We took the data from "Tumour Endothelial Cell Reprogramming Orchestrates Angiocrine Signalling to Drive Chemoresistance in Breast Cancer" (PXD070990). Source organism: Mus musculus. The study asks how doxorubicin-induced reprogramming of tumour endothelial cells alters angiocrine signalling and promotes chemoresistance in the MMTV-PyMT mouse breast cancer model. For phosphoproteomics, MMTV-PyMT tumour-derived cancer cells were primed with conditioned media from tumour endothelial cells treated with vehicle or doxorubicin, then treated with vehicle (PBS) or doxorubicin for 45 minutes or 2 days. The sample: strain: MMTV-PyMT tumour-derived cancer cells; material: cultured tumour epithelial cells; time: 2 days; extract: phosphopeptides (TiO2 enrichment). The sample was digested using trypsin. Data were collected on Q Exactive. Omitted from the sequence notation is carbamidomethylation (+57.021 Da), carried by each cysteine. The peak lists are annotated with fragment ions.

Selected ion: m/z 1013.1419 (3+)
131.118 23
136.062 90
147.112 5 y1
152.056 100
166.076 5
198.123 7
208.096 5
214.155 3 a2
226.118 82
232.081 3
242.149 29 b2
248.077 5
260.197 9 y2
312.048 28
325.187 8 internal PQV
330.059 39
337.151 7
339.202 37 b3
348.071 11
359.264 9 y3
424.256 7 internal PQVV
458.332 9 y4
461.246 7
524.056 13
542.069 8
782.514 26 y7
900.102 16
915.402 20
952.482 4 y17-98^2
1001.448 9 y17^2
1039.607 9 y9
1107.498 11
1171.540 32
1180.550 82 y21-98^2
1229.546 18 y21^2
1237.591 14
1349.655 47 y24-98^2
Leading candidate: IQPQLPDEDGNHS[Phospho]DKEDEQPQVVVLK
ID confidence: 0.90
PTMs: phosphorylation on S13 | Elemental formula: C126H202N35O50P | Monoisotopic mass: 3036.4077 Da | Error: -1.3 ppm | Share of listed intensity explained: 37% | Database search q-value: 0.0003 | Measured neutral mass: 3036.404 Da | Residues whose order the peaks leave open: I1-Q2, Q4-L5, P6-D9, G10-D17, E18-Q19, P20-V22